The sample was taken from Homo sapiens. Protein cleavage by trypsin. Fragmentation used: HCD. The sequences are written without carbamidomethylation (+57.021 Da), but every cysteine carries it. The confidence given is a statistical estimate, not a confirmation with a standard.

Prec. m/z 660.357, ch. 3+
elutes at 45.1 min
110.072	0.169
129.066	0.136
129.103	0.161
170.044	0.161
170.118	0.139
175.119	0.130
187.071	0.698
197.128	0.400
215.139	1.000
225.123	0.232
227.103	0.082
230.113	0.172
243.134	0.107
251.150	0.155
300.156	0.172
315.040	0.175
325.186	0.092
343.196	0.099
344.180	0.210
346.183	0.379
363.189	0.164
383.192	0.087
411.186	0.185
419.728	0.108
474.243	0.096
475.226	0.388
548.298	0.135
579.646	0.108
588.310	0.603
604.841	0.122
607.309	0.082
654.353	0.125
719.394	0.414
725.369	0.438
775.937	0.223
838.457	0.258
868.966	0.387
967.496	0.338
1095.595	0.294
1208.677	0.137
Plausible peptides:
  EIGELTQLKELHIQ(deam)GNR [0.95]
PTMs: deamidation on Q14; Chemical formula: C85H143N25O29; Calculated monoisotopic mass: 1978.0484 Da; Cleavages seen: 13 of 16; From protein: Ras suppressor protein 1 (RSU1, Q15404); Location: 175-191; Species: Homo sapiens; Residues the ladder does not order: E1-I2, T6-Q7, G15-N16
Peak assignments: 110.072 (H immonium); 175.119 (y1); 187.071 (internal-GE); 215.139 (a2); 225.123 (b2-18); 230.113 (internal-TQ); 243.134 (b2); 251.150 (internal-LH); 300.156 (b3); 325.186 (internal-LTQ-18); 343.196 (internal-LTQ); 344.180 (internal-ELT); 346.183 (y3); 363.189 (y6^2+); 411.186 (b4-18); 419.728 (y7^2+); 475.226 (y4); 548.298 (y9^2+); 579.646 (y15^3+); 588.310 (y5); 604.841 (y10^2+); 654.353 (precursor-18^3+); 719.394 (y12^2+); 725.369 (y6); 775.937 (y13^2+); 838.457 (y7); 868.966 (y15^2+); 967.496 (y8); 1095.595 (y9); 1208.677 (y10)